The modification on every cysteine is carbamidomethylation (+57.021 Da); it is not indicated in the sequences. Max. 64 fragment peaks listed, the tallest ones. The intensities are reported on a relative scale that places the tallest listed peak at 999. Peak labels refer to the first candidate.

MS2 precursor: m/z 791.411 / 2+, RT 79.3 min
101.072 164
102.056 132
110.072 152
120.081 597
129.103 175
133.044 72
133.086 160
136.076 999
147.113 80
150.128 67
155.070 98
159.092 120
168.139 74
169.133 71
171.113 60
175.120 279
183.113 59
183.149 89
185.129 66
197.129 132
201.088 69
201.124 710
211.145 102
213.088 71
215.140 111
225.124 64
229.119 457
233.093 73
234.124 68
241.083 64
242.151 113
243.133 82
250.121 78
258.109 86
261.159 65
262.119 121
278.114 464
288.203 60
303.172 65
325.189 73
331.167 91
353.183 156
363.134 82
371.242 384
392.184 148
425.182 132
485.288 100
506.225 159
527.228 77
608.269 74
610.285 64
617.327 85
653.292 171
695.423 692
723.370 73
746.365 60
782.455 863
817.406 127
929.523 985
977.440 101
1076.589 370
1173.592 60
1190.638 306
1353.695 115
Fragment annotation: {"175.120": "y1", "371.242": "y3", "485.288": "y4", "695.423": "y6", "782.455": "y7", "929.523": "y8", "1076.589": "y9", "1190.638": "y10", "1353.695": "y11", "229.119": "b2", "392.184": "b3", "506.225": "b4", "653.292": "b5", "201.124": "a2", "169.133": "internal PV-CO", "183.149": "internal PL-CO", "197.129": "internal PV", "211.145": "internal PL", "234.124": "internal NF-CO", "250.121": "internal YN-CO", "262.119": "internal NF", "278.114": "internal YN", "325.189": "internal PLN", "425.182": "internal YNF", "120.081": "imm F", "136.076": "imm Y"}
Assignment: DIYNFFSPLNPVR 99%
Molecular formula: C75H108N18O20; Calculated monoisotopic mass: 1580.7987 Da; Share of listed intensity explained: 72%; Precursor neutral mass: 1580.807 Da; Residues the ladder does not order: D1-I2, P8-L9, P11-V12

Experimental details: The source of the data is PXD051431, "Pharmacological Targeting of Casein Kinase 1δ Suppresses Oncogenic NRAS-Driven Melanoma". Sample source (organism): Homo sapiens. Recorded for this sample: strain: SK-MEL-103; material: cells; treatment: bait: FLAG-S-NRAS Q61R; extract: tandem affinity purification (anti-FLAG then S-protein). Peptides were produced with trypsin as the protease. The spectra come from Q Exactive, and fragmentation was by HCD.